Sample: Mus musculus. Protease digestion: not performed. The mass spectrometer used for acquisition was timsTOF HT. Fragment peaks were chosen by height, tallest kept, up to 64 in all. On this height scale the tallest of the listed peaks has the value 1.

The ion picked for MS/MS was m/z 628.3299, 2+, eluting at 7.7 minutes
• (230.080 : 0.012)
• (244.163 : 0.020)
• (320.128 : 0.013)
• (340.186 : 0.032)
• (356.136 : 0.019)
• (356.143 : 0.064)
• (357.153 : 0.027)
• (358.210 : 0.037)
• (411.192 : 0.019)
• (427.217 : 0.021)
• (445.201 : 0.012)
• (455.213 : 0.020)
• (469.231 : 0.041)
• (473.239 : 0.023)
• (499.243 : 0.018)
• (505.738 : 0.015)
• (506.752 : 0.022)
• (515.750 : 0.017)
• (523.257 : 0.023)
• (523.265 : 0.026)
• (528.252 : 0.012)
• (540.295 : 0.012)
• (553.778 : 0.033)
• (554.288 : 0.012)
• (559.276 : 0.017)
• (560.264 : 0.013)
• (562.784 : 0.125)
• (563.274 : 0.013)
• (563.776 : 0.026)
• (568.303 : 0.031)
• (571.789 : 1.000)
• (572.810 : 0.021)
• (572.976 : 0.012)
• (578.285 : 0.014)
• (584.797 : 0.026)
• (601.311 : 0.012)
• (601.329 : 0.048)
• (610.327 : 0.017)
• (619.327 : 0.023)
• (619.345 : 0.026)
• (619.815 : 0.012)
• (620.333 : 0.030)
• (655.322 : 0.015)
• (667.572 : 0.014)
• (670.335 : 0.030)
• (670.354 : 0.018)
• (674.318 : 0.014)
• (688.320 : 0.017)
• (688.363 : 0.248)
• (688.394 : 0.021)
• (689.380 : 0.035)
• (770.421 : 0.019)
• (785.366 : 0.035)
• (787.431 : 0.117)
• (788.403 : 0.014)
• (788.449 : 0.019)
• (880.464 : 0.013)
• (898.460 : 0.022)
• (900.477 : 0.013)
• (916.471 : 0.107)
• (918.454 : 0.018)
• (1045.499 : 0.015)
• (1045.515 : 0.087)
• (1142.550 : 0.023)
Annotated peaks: y2 +PK at 244.163, y3 +N at 358.210, y4 +D at 473.239, y5 +K at 601.329, y6 +S at 688.363, y7 +V at 787.431, y8 +E at 916.471, y9 +E at 1045.515, y9 2+ at 523.265, y10 +P at 1142.550, y10 2+ at 571.789, b3 +LPE at 340.186, b4 +E at 469.231, b5 +V at 568.303, b6 +S at 655.322, b8 +KD at 898.460, b9 2+ +N at 506.752, y6-H2O at 670.354, y10-H2O 2+ at 562.784, y10-NH3 2+ at 563.274, prec-H2O 2+ at 619.327, prec-NH3 2+ at 619.815, int. PEE at 356.143, int. SKDN at 445.201, int. PEEV at 455.213
Interpretation: LPEEVSKDNPK 0.99
Chemical formula: C54H90N14O20
Calculated mass: 1254.6456 Da
Precursor mass error: -0.3 ppm
Protein match: Clusterin (Clu, Q06890)
Location: 418-428
Species: Mus musculus
Neutral mass: 1254.645 Da
Stretches of unproven order: P10-K11